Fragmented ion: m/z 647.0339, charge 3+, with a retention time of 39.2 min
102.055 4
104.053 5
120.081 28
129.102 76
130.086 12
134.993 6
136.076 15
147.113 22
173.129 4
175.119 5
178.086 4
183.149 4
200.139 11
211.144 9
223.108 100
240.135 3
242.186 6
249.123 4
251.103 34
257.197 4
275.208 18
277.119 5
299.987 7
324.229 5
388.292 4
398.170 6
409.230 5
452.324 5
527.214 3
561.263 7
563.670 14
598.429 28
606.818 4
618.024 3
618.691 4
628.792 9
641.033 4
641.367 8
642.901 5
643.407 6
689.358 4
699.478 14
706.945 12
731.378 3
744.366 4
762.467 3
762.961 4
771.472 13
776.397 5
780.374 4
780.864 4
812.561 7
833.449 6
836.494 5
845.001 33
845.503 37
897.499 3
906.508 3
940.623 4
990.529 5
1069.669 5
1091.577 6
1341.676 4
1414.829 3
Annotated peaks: y1 +K = 147.11; y2 +K = 275.21; y3 +I = 388.29; y5 +PL = 598.43; y6 +T = 699.48; y7 +L = 812.56; y8 +Q = 940.62; y9 +E = 1069.67; y11 2+ +SK = 642.90; y12 2+ +K = 706.95; y13 2+ +E = 771.47; y14 2+ +F = 845.00; y14 3+ = 563.67; y15 3+ +Y = 618.02; b2 +SY = 251.10; b3 +F = 398.17; b4 +E = 527.21; b11 = 1341.68; y1-H2O = 129.10; y1-NH3 = 130.09; y2-H2O = 257.20; y13-H2O 2+ = 762.47; y13-NH3 2+ = 762.96; y14-NH3 2+ = 836.49; a2 = 223.11; precursor-H2O 3+ = 641.03; precursor-NH3 3+ = 641.37; int(PL-CO) = 183.15; int(PL) = 211.14; int(IK) = 242.19; int(FE-CO) = 249.12; int(FE) = 277.12; int(PLI) = 324.23; int(PLIK) = 452.32; immonium E = 102.06; immonium F = 120.08; immonium Y = 136.08; y11 2+ M+1 = 643.41; y14 2+ M+1 = 845.50
Best match: SYFEKSKEQLTPLIKK
Estimated confidence: 0.99
Theoretical neutral mass: 1938.0826 Da | Error: -1.4 ppm | From protein: Apolipoprotein A-II (APOA2, P02652) | Protein positions: 63-78 | Protein's organism: Homo sapiens

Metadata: Sample species: Homo sapiens. Sample details: run type: fraction series; material: ureter tissue; clinical group: healthy; extract: whole tissue protein extract, OFFGel isoelectric focusing prefractionation, tryptic digest; method: Q Exactive, 120 min reversed-phase gradient, DDA; fraction: OFFGel fraction 2. Protease for the digest: trypsin. Method used for fragmentation: HCD.